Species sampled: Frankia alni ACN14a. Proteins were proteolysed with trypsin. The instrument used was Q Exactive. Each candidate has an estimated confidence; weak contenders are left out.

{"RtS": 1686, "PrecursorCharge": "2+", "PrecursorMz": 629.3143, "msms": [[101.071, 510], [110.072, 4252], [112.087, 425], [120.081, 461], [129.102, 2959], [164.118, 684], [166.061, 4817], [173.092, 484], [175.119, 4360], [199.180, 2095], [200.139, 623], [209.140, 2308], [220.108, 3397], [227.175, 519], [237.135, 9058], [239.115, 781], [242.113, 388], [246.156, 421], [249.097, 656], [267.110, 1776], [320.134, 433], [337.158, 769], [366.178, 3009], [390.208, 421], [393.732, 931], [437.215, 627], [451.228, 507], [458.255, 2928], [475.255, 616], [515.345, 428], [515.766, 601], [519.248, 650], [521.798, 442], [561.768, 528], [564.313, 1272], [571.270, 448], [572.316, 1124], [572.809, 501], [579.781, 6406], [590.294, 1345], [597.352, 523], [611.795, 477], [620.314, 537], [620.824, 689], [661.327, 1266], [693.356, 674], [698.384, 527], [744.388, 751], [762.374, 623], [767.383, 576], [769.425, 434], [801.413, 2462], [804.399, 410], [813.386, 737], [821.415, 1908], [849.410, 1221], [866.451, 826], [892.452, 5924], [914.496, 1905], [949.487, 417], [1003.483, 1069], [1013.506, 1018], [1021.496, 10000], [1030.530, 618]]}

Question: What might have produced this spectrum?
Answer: VHEAQELFER
Assignment confidence: near certain

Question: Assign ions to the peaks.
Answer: 101.071 imm. Q; 110.072 imm. H; 112.087 imm. R-NH3; 120.081 imm. F; 175.119 y1; 209.140 a2; 237.135 b2; 239.115 HE-CO internal; 249.097 HE-H2O internal; 267.110 HE internal; 366.178 b3; 437.215 b4; 451.228 y3; 519.248 ELFE internal; 564.313 y4; 571.270 y9-NH3++; 579.781 y9++; 620.314 precursor-H2O++; 693.356 y5; 821.415 y6; 892.452 y7; 1003.483 y8-H2O; 1021.496 y8
Another precursor seems to contribute: AQHPYLGVTASTAAENTR/3 at m/z 629.65, with 390.208 y3; 661.327 y6; 762.374 y7; 767.383 b7; 849.410 y8; 866.451 b8